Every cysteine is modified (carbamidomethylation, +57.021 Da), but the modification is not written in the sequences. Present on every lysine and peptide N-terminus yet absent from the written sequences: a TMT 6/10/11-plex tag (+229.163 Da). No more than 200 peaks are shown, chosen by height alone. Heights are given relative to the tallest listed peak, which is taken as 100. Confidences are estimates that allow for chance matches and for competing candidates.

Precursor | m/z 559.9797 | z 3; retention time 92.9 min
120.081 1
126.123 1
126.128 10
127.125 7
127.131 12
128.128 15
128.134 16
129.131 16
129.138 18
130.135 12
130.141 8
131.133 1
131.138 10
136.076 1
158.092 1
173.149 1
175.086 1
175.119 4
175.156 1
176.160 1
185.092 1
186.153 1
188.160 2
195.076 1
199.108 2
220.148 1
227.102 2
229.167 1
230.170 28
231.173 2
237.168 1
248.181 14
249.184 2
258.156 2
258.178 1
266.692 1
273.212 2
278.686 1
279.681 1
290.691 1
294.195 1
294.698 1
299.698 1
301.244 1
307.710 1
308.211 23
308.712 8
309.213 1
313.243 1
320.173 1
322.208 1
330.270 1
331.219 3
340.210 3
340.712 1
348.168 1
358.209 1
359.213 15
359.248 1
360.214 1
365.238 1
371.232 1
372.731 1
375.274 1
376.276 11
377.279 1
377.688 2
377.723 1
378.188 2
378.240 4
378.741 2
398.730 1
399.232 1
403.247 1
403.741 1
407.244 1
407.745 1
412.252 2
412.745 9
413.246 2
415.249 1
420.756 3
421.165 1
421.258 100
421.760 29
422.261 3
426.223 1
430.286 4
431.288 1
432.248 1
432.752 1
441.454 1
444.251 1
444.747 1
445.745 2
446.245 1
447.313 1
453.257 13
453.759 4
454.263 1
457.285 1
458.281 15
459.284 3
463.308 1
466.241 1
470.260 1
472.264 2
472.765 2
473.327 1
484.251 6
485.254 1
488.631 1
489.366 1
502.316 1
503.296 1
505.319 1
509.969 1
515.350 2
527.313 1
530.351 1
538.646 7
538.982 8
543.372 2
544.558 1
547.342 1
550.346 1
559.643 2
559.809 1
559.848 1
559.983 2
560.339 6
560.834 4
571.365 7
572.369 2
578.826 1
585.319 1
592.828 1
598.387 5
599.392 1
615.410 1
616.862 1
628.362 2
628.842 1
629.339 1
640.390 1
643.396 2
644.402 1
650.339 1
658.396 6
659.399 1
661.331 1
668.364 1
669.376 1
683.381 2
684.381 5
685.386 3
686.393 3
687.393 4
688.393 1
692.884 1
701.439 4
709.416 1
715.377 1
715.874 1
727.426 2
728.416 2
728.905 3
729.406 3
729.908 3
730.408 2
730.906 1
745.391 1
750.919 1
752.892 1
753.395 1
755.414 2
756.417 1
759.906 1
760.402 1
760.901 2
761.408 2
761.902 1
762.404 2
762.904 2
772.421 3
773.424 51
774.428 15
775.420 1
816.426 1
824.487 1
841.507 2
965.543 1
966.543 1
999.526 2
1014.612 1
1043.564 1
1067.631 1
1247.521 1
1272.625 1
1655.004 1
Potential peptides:
1) EVLSDPEM(ox)RK (confident)
Chemical formula: C66[13C]8H126N16[15N]2O23S
Calculated monoisotopic mass: 1676.9173 Da
Error: -0.0 ppm
Intensity explained: 72%
Bonds covered: 8 of 9
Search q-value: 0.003
Protein match: DnaJ homolog subfamily C member 3 (DNAJC3, Q13217)
Residues whose order the peaks leave open: P6-E7
Marked peaks:
421.258: y5-CH4SO²⁺
773.424: b5
421.760: y5-CH4SO²⁺+i
230.170: whole tag
308.211: y3-CH4SO²⁺
129.138: reporter ion
128.134: reporter ion
129.131: reporter ion
128.128: reporter ion
774.428: b5+i
359.213: b1
458.281: b2
453.257: y5²⁺
130.135: reporter ion
127.131: reporter ion
376.276: y1
131.138: reporter ion
126.128: reporter ion
308.712: y3-CH4SO²⁺+i
130.141: reporter ion
538.982: parent-CH4SO³⁺+i
571.365: b3
127.125: reporter ion
538.646: parent-CH4SO³⁺
658.396: b4
430.286: a2
453.759: y5²⁺+i
340.210: y3²⁺
331.219: a1
422.261: y5-CH4SO²⁺+2i
459.284: b2+i
231.173: whole tag+i
755.414: b5-H2O
841.507: y5-CH4SO
572.369: b3+i
559.983: parent³⁺
999.526: b7
543.372: a3
515.350: y2-NH3
266.692: y2²⁺
640.390: b4-H2O
444.251: y5-H2O²⁺
360.214: b1+i
756.417: b5-H2O+i
454.263: y5²⁺+2i
377.279: y1+i
431.288: a2+i
615.410: y3-CH4SO
659.399: b4+i
1043.564: y7-CH4SO
340.712: y3²⁺+i
258.178: y2-NH3²⁺
359.248: y1-NH3
126.123: reporter ion
131.133: reporter ion
309.213: y3-CH4SO²⁺+2i

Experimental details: The analysed material came from Homo sapiens. Sample details: material: lung tissue; clinical group: never-smoker lung adenocarcinoma without EGFR or ALK alteration; extract: tryptic peptides, high-pH reversed-phase fraction, global proteome; fraction: 5. Cleaved with trypsin. Instrument: Q Exactive, HCD.